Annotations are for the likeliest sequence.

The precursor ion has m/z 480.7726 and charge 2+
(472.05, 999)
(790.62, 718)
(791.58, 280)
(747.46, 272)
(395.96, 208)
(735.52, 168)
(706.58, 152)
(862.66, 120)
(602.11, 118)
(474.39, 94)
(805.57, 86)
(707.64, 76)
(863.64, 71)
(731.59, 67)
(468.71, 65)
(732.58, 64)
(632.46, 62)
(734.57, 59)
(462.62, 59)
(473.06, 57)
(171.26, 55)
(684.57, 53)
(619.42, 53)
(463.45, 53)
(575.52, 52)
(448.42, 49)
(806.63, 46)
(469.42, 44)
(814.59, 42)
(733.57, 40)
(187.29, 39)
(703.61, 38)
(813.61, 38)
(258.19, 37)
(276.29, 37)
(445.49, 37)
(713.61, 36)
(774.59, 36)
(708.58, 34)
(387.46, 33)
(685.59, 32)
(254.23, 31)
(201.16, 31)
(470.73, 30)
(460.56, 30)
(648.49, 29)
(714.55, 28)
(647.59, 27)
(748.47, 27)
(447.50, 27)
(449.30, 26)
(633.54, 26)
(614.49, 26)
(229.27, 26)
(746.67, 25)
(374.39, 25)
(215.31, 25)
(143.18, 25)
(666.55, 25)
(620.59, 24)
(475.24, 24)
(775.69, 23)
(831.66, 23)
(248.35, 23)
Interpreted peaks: y2 +TK (248.35), y4 +IV (460.56), y5 +D (575.52), y6 +Q (703.61), y7 +S (790.62), y7^2 (395.96), b2 +AV (171.26), b3 +S (258.19), b6 +QDI (614.49), b7 +V (713.61), b8 +T (814.59), a2 (143.18), precursor-18^2 (472.05), y7 iso1 (791.58)
Likeliest peptide: AVSQDIVTK (confidence 99%)
PTMs: none; Calculated mass: 959.5288 Da; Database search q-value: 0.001; Residues whose order the peaks leave open: A1-V2

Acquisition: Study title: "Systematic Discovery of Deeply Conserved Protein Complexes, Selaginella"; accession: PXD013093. Organism of origin: Selaginella moellendorffii. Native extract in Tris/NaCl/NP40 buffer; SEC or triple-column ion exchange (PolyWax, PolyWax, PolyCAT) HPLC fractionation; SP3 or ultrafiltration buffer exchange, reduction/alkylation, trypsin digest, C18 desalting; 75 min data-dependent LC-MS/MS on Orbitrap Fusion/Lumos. Proteins were cut into peptides with trypsin. Source instrument: Orbitrap Fusion Lumos. Expect fragment mass errors of up to 0.5 m/z.